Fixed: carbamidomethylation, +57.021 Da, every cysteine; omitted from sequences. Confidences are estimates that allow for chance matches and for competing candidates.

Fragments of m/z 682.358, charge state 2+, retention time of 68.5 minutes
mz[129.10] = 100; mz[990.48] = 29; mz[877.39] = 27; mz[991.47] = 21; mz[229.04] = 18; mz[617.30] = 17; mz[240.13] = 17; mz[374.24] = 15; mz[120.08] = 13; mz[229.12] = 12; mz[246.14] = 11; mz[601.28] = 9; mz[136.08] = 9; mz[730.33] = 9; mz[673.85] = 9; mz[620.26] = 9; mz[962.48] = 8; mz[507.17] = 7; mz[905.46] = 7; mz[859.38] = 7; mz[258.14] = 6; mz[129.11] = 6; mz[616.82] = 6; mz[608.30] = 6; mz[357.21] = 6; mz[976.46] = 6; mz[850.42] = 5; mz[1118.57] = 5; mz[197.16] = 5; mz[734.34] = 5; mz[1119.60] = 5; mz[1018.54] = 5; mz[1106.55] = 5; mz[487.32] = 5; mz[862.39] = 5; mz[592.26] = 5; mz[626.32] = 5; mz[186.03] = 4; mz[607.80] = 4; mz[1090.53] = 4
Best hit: KEIDDEFIKNL (very strong, 99%)
Modified residues: none | Chemical formula: C61H98N14O21 | Monoisotopic mass: 1362.7031 Da | Share of listed intensity explained: 49% | Protein: Atlastin-1 (ATL1, Q8WXF7) | Species: Homo sapiens | Residues whose order the peaks leave open: K1-E2, I3-D5
Ion assignments:
imm F: 120.08
y2-NH3: 229.12
b2-H2O: 240.13
y2: 246.14
b2: 258.14
y3-NH3: 357.21
y3: 374.24
y4: 487.32
internal DDEF: 507.17
b5: 601.28
b10-H2O++: 607.80
b10-NH3++: 608.30
b10++: 616.82
p-NH3++: 673.85
b6: 730.33
b7-H2O: 859.38
b7: 877.39
a8: 962.48
y8-NH3: 976.46
b8: 990.48
y9: 1106.55
b9: 1118.57

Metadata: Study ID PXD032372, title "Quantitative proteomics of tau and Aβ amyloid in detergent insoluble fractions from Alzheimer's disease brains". Sample origin: Homo sapiens. Proteins were digested with Lys-N. Recorded with HCD fragmentation (instrument: Orbitrap Eclipse).